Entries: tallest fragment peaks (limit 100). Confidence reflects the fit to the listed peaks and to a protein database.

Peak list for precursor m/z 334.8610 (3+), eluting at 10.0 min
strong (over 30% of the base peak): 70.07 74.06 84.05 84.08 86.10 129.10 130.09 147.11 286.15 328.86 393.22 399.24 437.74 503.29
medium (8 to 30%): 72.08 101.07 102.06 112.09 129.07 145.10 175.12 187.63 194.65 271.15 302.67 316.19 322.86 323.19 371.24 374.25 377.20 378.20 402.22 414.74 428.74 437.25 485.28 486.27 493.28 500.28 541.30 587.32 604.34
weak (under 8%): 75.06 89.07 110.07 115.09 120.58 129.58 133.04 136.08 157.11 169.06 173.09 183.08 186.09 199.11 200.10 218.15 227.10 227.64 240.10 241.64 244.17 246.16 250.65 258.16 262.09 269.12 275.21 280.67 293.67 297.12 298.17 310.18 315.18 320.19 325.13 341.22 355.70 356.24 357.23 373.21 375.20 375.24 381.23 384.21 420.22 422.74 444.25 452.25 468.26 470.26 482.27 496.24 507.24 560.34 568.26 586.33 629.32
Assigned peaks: b2 at 286.15 | imm L/I at 86.10 | imm K-NH3 at 84.08 | y1(2+) at 74.06 | b3 at 399.24 | y1-H2O at 129.10 | b6(2+) at 393.22 | prec-H2O(3+) at 328.86 | y4 at 503.29 | imm E-H2O at 84.05 | y1 at 147.11 | y1-NH3 at 130.09 | y5 at 604.34 | a3 at 371.24 | b7(2+) at 428.74 | imm E at 102.06 | y4-H2O at 485.28 | y4-NH3 at 486.27 | y3 at 374.25 | y5(2+) at 302.67 | y3(2+) at 187.63 | imm R-NH3 at 112.09 | b4 at 500.28 | y5-NH3 at 587.32 | y5-H2O at 586.33 | a2 at 258.16 | b7-NH3(2+) at 420.22 | y3-NH3 at 357.23 | b2-NH3 at 269.12 | b4-H2O at 482.27 | b6-H2O(2+) at 384.21 | b5 at 629.32 | y3-H2O at 356.24 | y2 at 218.15 | b4(2+) at 250.65 | b3-H2O at 381.23 | y5-H2O(2+) at 293.67 | b4-H2O(2+) at 241.64
Call: RELTERAK, 99%
Formula: C41H75N15O14 | Calculated mass: 1001.5618 Da | Explained intensity: 62% | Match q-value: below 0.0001 | Protein: Prohibitin-2 (Phb2, O35129) | Position in protein: 166-173 | Protein's organism: Mus musculus | Observed mass: 1001.561 Da | Order not fixed by the main ion series: R1-E2

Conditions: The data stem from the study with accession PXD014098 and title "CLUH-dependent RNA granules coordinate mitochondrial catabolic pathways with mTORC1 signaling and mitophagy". organism=Mus musculus. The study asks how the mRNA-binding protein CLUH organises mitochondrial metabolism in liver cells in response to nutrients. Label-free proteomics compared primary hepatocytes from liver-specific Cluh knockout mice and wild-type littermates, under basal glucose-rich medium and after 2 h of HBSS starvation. The protease used was trypsin. How were the spectra acquired? On Q Exactive, using HCD.